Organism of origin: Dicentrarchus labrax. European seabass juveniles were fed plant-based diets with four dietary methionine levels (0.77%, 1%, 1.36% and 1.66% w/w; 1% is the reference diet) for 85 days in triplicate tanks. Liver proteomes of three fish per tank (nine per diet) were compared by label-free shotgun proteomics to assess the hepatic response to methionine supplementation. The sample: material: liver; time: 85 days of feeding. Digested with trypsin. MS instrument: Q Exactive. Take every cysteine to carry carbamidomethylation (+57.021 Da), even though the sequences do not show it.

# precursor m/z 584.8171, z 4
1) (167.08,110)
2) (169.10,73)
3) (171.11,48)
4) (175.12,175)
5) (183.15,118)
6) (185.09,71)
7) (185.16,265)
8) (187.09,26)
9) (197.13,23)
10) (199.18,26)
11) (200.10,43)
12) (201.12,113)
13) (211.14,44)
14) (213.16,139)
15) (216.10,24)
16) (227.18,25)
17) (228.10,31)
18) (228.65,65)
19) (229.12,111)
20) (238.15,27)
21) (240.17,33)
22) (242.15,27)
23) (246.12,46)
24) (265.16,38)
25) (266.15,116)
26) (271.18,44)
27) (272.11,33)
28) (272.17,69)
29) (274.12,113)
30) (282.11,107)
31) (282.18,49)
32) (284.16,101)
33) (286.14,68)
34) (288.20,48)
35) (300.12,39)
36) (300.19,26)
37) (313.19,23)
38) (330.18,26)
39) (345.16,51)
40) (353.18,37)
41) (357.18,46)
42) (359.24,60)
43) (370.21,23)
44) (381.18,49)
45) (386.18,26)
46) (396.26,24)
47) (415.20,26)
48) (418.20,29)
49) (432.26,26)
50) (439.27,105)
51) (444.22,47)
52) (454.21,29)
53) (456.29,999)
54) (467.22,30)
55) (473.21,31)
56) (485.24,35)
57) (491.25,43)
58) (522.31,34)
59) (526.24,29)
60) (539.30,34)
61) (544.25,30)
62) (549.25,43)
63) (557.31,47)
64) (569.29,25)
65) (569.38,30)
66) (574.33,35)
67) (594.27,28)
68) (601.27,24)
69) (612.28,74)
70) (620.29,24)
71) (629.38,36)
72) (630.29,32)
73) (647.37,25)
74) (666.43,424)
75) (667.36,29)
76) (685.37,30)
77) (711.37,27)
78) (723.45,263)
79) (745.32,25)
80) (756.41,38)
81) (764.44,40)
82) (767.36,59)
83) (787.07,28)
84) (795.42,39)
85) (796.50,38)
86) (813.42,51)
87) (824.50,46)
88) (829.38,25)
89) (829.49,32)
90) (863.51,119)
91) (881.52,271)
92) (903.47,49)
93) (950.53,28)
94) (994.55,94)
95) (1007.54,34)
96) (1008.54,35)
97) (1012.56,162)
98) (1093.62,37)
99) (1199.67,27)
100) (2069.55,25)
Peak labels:
mz,ion
456.29,y4
666.43,y6
881.52,y9
185.16,a2
723.45,y7
175.12,y1
1012.56,y10
213.16,b2
863.51,y9-H2O
183.15,int. PI-CO
266.15,int. PSV-H2O
201.12,int. LD-CO
274.12,int. SW
229.12,int. LD
167.08,int. PS-H2O
282.11,int. DPS-H2O
439.27,y4-NH3
284.16,int. PSV
994.55,y10-H2O
169.10,int. PA
185.09,int. PS
286.14,int. GLD
228.65,y4²⁺
359.24,y3
345.16,int. SWA
813.42,b8
282.18,b3-H2O
288.20,y2
171.11,int. GL
444.22,int. VSWA
557.31,b5
246.12,int. SW-CO
357.18,int. AGLD
824.50,y8
271.18,y2-NH3
211.14,int. PI
200.10,int. AQ
795.42,b8-H2O
300.12,int. DPS
756.41,b7
1093.62,y11-H2O
539.30,b5-H2O
473.21,int. SWAQ
569.38,y5
685.37,b6
667.36,b6-H2O
242.15,int. AGL
415.20,int. PSVM
300.19,b3
386.18,int. WAQ
432.26,y9-H2O²⁺
216.10,int. GTG
370.21,int. QAGL
Candidate: IVSWAQAGLDPSVMGTGPIPAIR - near certain
Molecular formula: C105H170N28O30S
Precursor error: +1.5 ppm
Matched intensity: 77%
Backbone bonds with an ion: 16 of 22